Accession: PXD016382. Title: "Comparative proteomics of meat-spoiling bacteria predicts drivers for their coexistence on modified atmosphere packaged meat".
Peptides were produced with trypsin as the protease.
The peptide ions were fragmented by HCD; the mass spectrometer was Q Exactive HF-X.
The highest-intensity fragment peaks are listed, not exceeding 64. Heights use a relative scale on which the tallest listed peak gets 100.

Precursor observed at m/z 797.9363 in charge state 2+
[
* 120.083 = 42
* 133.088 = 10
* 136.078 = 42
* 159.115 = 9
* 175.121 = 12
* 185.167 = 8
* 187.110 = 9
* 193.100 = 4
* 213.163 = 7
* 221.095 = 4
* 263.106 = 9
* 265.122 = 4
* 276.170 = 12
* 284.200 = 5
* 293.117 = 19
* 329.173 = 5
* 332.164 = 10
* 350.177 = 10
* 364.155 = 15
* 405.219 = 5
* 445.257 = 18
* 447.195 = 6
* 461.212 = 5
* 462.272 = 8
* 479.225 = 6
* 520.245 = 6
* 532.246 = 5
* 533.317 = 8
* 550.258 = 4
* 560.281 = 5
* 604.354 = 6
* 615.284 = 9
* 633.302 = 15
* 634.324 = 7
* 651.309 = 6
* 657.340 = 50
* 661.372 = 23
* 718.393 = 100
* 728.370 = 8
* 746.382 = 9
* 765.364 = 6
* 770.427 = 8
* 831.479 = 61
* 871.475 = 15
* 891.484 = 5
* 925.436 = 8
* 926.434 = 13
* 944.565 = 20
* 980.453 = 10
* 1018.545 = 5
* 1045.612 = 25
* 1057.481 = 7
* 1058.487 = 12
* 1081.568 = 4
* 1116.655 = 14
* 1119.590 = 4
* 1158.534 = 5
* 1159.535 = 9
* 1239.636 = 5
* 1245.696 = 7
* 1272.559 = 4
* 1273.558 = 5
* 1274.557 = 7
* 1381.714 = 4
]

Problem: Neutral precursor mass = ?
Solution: The m/z less the proton mass (1.00728), all multiplied by 2, is 1593.858 Da.

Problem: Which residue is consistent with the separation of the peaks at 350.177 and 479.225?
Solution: The spacing of 129.048 matches glutamate (E), whose residue mass is 129.043.

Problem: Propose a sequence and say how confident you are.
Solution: SVYEATLLGGAASVTR 0.99

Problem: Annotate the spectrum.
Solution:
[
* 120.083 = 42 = unassigned
* 133.088 = 10 = unassigned
* 136.078 = 42 = imm Y
* 159.115 = 9 = a(2)
* 175.121 = 12 = y(1)
* 185.167 = 8 = unassigned
* 187.110 = 9 = b(2)
* 193.100 = 4 = unassigned
* 213.163 = 7 = unassigned
* 221.095 = 4 = unassigned
* 263.106 = 9 = unassigned
* 265.122 = 4 = internal-YE-28
* 276.170 = 12 = y(2)
* 284.200 = 5 = internal-LLG
* 293.117 = 19 = internal-YE
* 329.173 = 5 = unassigned
* 332.164 = 10 = b(3)-18
* 350.177 = 10 = b(3)
* 364.155 = 15 = internal-YEA
* 405.219 = 5 = unassigned
* 445.257 = 18 = unassigned
* 447.195 = 6 = unassigned
* 461.212 = 5 = b(4)-18
* 462.272 = 8 = y(4)
* 479.225 = 6 = b(4)
* 520.245 = 6 = unassigned
* 532.246 = 5 = b(5)-18
* 533.317 = 8 = unassigned
* 550.258 = 4 = b(5)
* 560.281 = 5 = unassigned
* 604.354 = 6 = y(6)
* 615.284 = 9 = unassigned
* 633.302 = 15 = b(6)-18
* 634.324 = 7 = unassigned
* 651.309 = 6 = b(6)
* 657.340 = 50 = unassigned
* 661.372 = 23 = y(7)
* 718.393 = 100 = y(8)
* 728.370 = 8 = unassigned
* 746.382 = 9 = b(7)-18
* 765.364 = 6 = unassigned
* 770.427 = 8 = unassigned
* 831.479 = 61 = y(9)
* 871.475 = 15 = unassigned
* 891.484 = 5 = unassigned
* 925.436 = 8 = unassigned
* 926.434 = 13 = unassigned
* 944.565 = 20 = y(10)
* 980.453 = 10 = unassigned
* 1018.545 = 5 = unassigned
* 1045.612 = 25 = y(11)
* 1057.481 = 7 = unassigned
* 1058.487 = 12 = unassigned
* 1081.568 = 4 = unassigned
* 1116.655 = 14 = y(12)
* 1119.590 = 4 = unassigned
* 1158.534 = 5 = unassigned
* 1159.535 = 9 = unassigned
* 1239.636 = 5 = unassigned
* 1245.696 = 7 = y(13)
* 1272.559 = 4 = unassigned
* 1273.558 = 5 = unassigned
* 1274.557 = 7 = unassigned
* 1381.714 = 4 = unassigned
]

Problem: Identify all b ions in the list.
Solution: b2, b3, b4, b5 and b6.